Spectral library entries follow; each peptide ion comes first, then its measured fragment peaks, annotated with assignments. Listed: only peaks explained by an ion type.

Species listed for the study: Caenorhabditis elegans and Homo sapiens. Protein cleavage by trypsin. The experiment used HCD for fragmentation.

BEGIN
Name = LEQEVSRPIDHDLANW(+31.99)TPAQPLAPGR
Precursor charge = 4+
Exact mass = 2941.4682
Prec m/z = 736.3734
1) 610.367 100.0 = y6
2) 297.156 15.5 = int PAQ
3) 400.230 13.5 = y4
4) 329.193 13.5 = y3
5) 906.515 12.4 = y9
6) 305.687 12.0 = y6++
7) 1009.982 11.1 = b17-H2O++
8) 738.426 10.3 = y7
9) 968.461 9.1 = b16++
10) 859.430 9.0 = b15++
11) 169.097 8.8 = int PA
12) 110.072 8.3 = immonium H
13) 513.315 8.1 = y5
14) 215.139 7.9 = a2
15) 243.134 6.8 = b2
16) 1018.988 6.8 = b17++
17) 1150.563 6.6 = b10-NH3
18) 710.346 6.4 = b12++
19) 183.149 6.0 = int PI-CO
20) 312.166 6.0 = y3-NH3
21) 1167.599 5.9 = b10
22) 721.400 5.6 = y7-NH3
23) 141.102 5.5 = int PA-CO
24) 802.405 5.5 = b14++
25) 766.889 4.7 = b13++
26) 175.119 4.6 = y1
27) 809.462 4.2 = y8
28) 842.435 4.1 = b7
29) 211.144 3.9 = int PI
30) 1103.030 3.8 = b19++
31) 282.181 2.9 = int PLA
32) 1052.576 2.9 = b9
33) 500.234 2.9 = b4
34) 1419.679 2.3 = b12
35) 453.761 2.2 = y9++
36) 1304.658 2.1 = b11
37) 889.490 2.0 = y9-NH3
END
Posterior probability: 0.90

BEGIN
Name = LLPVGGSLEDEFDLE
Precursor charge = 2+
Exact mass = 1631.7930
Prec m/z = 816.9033
1) 120.081 100.0 = immonium F
2) 148.060 69.2 = y1
3) 261.144 49.9 = y2
4) 199.180 36.8 = a2
5) 227.175 28.2 = b2
6) 130.050 21.8 = y1-H2O
7) 398.202 20.6 = int PVGGS
8) 511.286 19.3 = int PVGGSL
9) 311.171 17.9 = int PVGG
10) 324.227 16.5 = b3
11) 392.144 15.4 = int DEF
12) 254.150 11.8 = int PVG
13) 507.172 10.5 = int DEFD
14) 1110.562 9.9 = b11
15) 624.369 8.7 = b7
16) 374.136 7.0 = int DEF-H2O
17) 315.165 6.9 = int GGSL
18) 358.161 6.9 = y3-H2O
19) 749.298 6.2 = y6-H2O
20) 310.213 4.3 = int LPV
21) 367.234 4.3 = int LPVG
22) 606.357 4.1 = b7-H2O
23) 737.453 4.1 = b8
END
Posterior probability: 0.99

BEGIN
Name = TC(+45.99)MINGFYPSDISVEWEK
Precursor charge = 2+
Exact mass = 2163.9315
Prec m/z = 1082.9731
1) 1189.573 100.0 = y10
2) 251.052 95.1 = b2
3) 382.092 47.7 = b3
4) 1352.636 44.9 = y11
5) 777.379 32.9 = y6
6) 223.057 31.8 = a2
7) 591.279 29.6 = y4
8) 120.081 22.8 = immonium F
9) 462.233 20.9 = y3
10) 300.118 19.5 = int PSD
11) 1670.758 18.8 = y14
12) 890.459 18.7 = y7
13) 136.076 17.9 = immonium Y
14) 319.140 17.4 = int NGF
15) 413.202 17.3 = int PSDI
16) 649.213 16.6 = b6-NH3
17) 1556.720 15.8 = y13
18) 690.343 13.5 = y5
19) 129.102 12.7 = y1-H2O
20) 201.123 12.4 = int IS
21) 217.137 11.0 = int MI-CO
22) 173.129 7.4 = int IS-CO
23) 245.132 6.7 = int MI
24) 500.235 6.6 = int PSDIS
25) 258.144 6.5 = y2-H2O
26) 147.113 6.3 = y1
27) 159.092 6.0 = immonium W
28) 592.191 5.7 = b5-NH3
29) 573.265 5.7 = y4-H2O
30) 228.133 5.6 = int IN
31) 281.045 5.6 = int C(+45.99)M
32) 1653.753 5.2 = y14-NH3
33) 1499.699 5.2 = y12
34) 1171.550 4.9 = y10-H2O
35) 1092.517 4.7 = y9
36) 1005.485 4.6 = y8
37) 316.127 4.1 = int EW
38) 172.071 3.8 = int NG
39) 253.051 3.8 = int C(+45.99)M-CO
END
Posterior probability: 0.99

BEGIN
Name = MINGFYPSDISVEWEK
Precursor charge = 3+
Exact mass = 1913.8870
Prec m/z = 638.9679
1) 217.137 100.0 = a2
2) 136.076 84.6 = immonium Y
3) 777.376 76.4 = y6
4) 120.081 57.9 = immonium F
5) 300.119 42.3 = int PSD
6) 462.234 38.1 = y3
7) 591.278 31.1 = y4
8) 319.140 28.2 = int NGF
9) 1005.487 28.0 = y8
10) 201.123 26.3 = int IS
11) 159.092 23.6 = immonium W
12) 1189.568 21.9 = y10
13) 690.345 21.4 = y5
14) 159.113 21.2 = int SV-CO
15) 316.150 21.0 = int SDI
16) 282.108 20.6 = int PSD-H2O
17) 276.155 19.3 = y2
18) 245.131 18.4 = b2
19) 187.107 17.5 = int SV
20) 1092.518 17.3 = y9
21) 316.129 16.4 = int EW
22) 147.113 15.7 = y1
23) 890.462 14.7 = y7
24) 157.097 14.1 = int PS-CO
25) 258.144 13.8 = y2-H2O
26) 1171.559 12.6 = y10-H2O
27) 129.102 8.1 = y1-H2O
28) 130.086 7.9 = y1-NH3
29) 416.196 7.5 = b4
30) 185.092 6.6 = int PS
31) 445.169 6.5 = int EWE
32) 229.119 6.5 = int DI
33) 228.134 6.2 = int IN
34) 500.234 6.1 = int PSDIS
35) 573.265 5.8 = y4-H2O
36) 595.286 5.0 = y10++
37) 298.139 4.9 = int SDI-H2O
38) 463.182 4.8 = int YPSD
39) 172.072 4.7 = int NG
40) 1074.505 4.4 = y9-H2O
END
Posterior probability: 0.99

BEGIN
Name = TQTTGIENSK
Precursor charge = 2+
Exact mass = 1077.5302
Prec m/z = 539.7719
1) 849.431 100.0 = y8
2) 230.114 91.7 = b2
3) 748.383 44.2 = y7
4) 647.335 42.6 = y6
5) 348.187 39.1 = y3
6) 477.229 38.2 = y4
7) 129.102 31.4 = y1-H2O
8) 234.145 19.6 = y2
9) 147.113 19.0 = y1
10) 130.086 16.9 = y1-NH3
11) 212.103 14.5 = b2-H2O
12) 459.219 14.4 = y4-H2O
13) 331.161 13.5 = b3
14) 590.313 13.0 = y5
15) 213.087 12.2 = b2-NH3
16) 202.119 11.4 = a2
17) 960.462 8.8 = y9-NH3
18) 313.150 6.3 = b3-H2O
19) 831.420 4.7 = y8-H2O
END
Posterior probability: 0.99

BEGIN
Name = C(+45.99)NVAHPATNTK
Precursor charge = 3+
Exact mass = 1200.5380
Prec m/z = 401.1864
1) 631.340 100.0 = y6
2) 110.072 78.1 = immonium H
3) 209.103 33.7 = int AH
4) 129.102 21.2 = y1-H2O
5) 122.009 17.6 = a1
6) 147.113 15.9 = y1
7) 463.250 14.1 = y4
8) 534.288 13.0 = y5
9) 130.086 12.6 = y1-NH3
10) 308.173 12.0 = int VAH
11) 384.188 11.7 = int PATN
12) 181.108 11.4 = int AH-CO
13) 384.703 9.4 = y7++
14) 264.047 9.0 = b2
15) 169.097 8.5 = int PA
16) 613.330 8.4 = y6-H2O
17) 248.161 8.2 = y2
18) 316.174 8.1 = y6++
19) 141.102 7.7 = int PA-CO
20) 186.124 7.4 = int NV-CO
21) 362.203 7.2 = y3
22) 247.020 6.8 = b2-NH3
23) 768.397 6.8 = y7
24) 485.235 5.7 = int PATNT
25) 214.118 4.5 = int NV
26) 420.221 4.3 = y8++
27) 750.389 4.0 = y7-H2O
END
Posterior probability: 0.99